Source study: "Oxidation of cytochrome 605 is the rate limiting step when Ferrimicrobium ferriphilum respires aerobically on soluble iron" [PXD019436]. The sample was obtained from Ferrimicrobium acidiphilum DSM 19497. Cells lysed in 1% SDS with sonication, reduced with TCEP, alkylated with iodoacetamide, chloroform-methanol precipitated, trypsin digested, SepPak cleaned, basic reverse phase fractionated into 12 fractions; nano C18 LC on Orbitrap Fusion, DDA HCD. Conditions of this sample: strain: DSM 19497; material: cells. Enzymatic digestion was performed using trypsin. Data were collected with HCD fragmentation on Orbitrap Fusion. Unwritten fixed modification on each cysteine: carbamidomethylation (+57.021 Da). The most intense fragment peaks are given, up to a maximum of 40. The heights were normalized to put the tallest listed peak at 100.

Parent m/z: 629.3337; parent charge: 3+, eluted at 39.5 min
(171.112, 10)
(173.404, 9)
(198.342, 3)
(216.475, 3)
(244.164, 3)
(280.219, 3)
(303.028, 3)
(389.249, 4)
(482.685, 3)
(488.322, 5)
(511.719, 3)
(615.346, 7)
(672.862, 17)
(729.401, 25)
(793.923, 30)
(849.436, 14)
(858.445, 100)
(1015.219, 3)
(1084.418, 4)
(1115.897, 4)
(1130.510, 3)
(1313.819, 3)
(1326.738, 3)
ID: AVEELDQ(deam)LERDVVTLR
Chance of being right: 0.80
Runners-up: something else, probability 0.20
Interpreted peaks: y14++ at 858.45 | y13++ at 793.92 | y12++ at 729.40 | y11++ at 672.86 | y14-H2O++ at 849.44 | b2 at 171.11 | y10++ at 615.35 | y4 at 488.32 | y3 at 389.25